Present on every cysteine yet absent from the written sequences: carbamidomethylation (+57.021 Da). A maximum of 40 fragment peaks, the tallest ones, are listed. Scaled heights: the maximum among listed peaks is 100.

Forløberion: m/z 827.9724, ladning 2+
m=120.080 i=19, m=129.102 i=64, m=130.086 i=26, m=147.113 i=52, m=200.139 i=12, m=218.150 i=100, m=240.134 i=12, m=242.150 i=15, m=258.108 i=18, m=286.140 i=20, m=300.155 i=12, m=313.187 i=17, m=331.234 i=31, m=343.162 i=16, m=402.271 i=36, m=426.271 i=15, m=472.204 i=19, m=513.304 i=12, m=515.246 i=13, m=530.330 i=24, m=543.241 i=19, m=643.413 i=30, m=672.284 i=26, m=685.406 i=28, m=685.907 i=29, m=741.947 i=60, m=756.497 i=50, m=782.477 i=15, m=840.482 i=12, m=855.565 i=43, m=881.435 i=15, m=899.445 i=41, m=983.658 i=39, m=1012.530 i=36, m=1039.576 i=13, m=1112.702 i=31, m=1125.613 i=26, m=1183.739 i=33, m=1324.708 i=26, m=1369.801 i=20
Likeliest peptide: GDLGEAEKVLLQAIAK
Probability: 50%
Competing matches: GDIGEAEKVLLQAIAK, probability 50%
Observed mass: 1653.930 Da
Fragment annotation for the leading candidate: 147.113 y1 | 218.150 y2 | 331.234 y3 | 402.271 y4 | 530.330 y5 | 643.413 y6 | 756.497 y7 | 855.565 y8 | 983.658 y9 | 1112.702 y10 | 1183.739 y11 | 1369.801 y13 | 685.406 y13++ | 741.947 y14++ | 286.140 b3 | 343.162 b4 | 472.204 b5 | 543.241 b6 | 672.284 b7 | 899.445 b9 | 1012.530 b10 | 1125.613 b11 | 1324.708 b13 | 129.102 y1-H2O | 130.086 y1-NH3 | 200.139 y2-H2O | 513.304 y5-NH3 | 881.435 b9-H2O | 515.246 a6 | 242.150 internal LQ | 258.108 internal GEA | 300.155 internal LGE | 313.187 internal LQA | 426.271 internal LLQA | 685.907 y13++ iso1

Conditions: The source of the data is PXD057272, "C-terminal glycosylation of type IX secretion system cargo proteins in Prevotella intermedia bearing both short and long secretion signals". This sample is of Prevotella intermedia ATCC 25611 = DSM 20706 origin. Anaerobic culture 24 h; membrane, vesicle and culture fluid fractions; partial TFMS deglycosylation; SDS-PAGE into 12 gel segments, in-gel trypsin digestion; nanoLC-MS/MS on Orbitrap Fusion Lumos with FAIMS (-25/-45 V), HCD and targeted CID. The sample: strain: ATCC 25611; medium: brain-heart infusion and tryptic soy broth with hemin, vitamin K and cysteine; time: 24 h growth. The proteins had been digested by trypsin. The instrument used was Orbitrap Fusion Lumos.